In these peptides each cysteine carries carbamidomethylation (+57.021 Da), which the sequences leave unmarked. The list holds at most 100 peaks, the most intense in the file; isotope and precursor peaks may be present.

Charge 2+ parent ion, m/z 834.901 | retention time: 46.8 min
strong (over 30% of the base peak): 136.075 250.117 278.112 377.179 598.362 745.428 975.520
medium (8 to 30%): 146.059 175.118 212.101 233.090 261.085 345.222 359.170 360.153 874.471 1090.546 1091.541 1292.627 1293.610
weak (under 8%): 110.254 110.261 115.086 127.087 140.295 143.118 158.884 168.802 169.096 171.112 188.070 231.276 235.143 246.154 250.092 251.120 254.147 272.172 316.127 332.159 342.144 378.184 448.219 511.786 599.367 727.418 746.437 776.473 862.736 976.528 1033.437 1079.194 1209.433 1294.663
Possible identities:
  NYVAMDTEFPGVVAR (confidence 0.99)
Formula: C74H113N19O23S | Matched intensity: 78% | From protein: CCR4-NOT transcription complex subunit 7 (CNOT7, Q9UIV1) | Protein's organism: Homo sapiens | Measured neutral mass: 1667.787 Da | Order not shown by the fragments: N1-Y2, P10-V12
Assigned peaks:
175.118 y1
246.154 y2
345.222 y3
598.362 y6
745.428 y7
874.471 y8
975.520 y9
1090.546 y10
1292.627 y12
278.112 b2
377.179 b3
448.219 b4
261.085 b2-NH3
359.170 b3-H2O
360.153 b3-NH3
250.117 a2
143.118 internal VA-CO
171.112 internal VA
254.147 internal PGV
136.075 imm(Y)
251.120 a2 iso1
378.184 b3 iso1
599.367 y6 iso1
746.437 y7 iso1
976.528 y9 iso1
1091.541 y10 iso1

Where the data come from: Taxonomy: Homo sapiens. Which fragmentation method? HCD.